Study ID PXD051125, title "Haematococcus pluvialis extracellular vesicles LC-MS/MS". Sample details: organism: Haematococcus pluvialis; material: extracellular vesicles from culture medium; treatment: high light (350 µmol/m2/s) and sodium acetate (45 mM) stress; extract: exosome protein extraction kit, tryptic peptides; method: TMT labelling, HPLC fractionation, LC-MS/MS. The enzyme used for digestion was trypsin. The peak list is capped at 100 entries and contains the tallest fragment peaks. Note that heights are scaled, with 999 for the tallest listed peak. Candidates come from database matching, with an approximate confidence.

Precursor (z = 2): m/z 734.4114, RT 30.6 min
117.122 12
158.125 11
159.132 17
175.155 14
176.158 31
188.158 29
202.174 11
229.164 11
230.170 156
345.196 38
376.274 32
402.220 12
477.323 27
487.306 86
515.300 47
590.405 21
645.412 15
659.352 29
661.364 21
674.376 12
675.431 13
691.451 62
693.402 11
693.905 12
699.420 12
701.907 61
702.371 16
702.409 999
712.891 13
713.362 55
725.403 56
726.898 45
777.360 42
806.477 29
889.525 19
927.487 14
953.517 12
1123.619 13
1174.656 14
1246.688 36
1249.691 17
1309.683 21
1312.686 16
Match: [TMT6plex]-DGIM[Oxidation]DTLTK[TMT6plex] (99%)
Modifications: a TMT 6/10/11-plex tag on the N-terminus, oxidation on M4 and a TMT 6/10/11-plex tag on K9
Monoisotopic mass: 1466.8056 Da
Intensity explained: 76%
Bonds covered: 8 of 8
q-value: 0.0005
Protein match: Aconitate hydratase, mitochondrial (HaLaN_27844, A0A6A0A9G9)
Neutral mass: 1466.808 Da
Residues the ladder does not order: none
Peak annotations:
376.274 y(1)
477.323 y(2)
590.405 y(3)
691.451 y(4)
806.477 y(5)
953.517 y(6)
1123.619 y(8)
345.196 b(1)
402.220 b(2)
515.300 b(3)
777.360 b(5)
713.362 b(5)-CH4SO
487.306 a(3)
702.409 p-CH4SO^2
725.403 p-H2O^2
230.170 tag ion